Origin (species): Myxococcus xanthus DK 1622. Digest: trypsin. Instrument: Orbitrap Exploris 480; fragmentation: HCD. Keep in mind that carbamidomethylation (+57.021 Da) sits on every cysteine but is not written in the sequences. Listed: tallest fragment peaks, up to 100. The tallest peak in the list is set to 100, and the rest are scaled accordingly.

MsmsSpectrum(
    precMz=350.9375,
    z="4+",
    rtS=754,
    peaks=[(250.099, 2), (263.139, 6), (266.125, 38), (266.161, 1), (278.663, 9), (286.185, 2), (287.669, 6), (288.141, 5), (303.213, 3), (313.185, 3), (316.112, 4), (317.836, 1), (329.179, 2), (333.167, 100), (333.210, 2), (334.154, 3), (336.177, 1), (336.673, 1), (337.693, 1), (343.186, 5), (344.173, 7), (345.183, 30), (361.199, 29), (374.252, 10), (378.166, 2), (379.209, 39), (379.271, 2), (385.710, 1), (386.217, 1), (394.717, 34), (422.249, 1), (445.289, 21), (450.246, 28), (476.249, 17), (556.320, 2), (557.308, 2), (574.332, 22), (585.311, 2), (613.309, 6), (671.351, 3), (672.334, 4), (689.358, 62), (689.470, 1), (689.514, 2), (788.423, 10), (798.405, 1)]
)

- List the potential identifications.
  1) HQLAYVDEAAKR (confident)

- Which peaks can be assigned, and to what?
  303.213 y2, 374.252 y3, 445.289 y4, 574.332 y5, 287.669 y5++, 689.358 y6, 345.183 y6++, 788.423 y7, 394.717 y7++, 476.249 y8++, 317.836 y8+++, 266.125 b2, 379.209 b3, 450.246 b4, 613.309 b5, 286.185 y2-NH3, 556.320 y5-H2O, 557.308 y5-NH3, 278.663 y5-H2O++, 671.351 y6-H2O, 672.334 y6-NH3, 336.177 y6-H2O++, 336.673 y6-NH3++, 385.710 y7-H2O++, 361.199 b3-H2O, 422.249 a4, 585.311 a5, 263.139 internal YV, 313.185 internal QLA, 316.112 internal DEA, 378.166 internal YVD

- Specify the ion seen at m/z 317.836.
  The annotation at m/z 317.836 is y8+++, which stands for the last 8 residues (YVDEAAKR), charge 3+.

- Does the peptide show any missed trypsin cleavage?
  No cut occurred after K11, so the count is 1.

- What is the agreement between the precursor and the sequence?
  That is an error of +0.1 ppm, since the calculated m/z is 350.9375.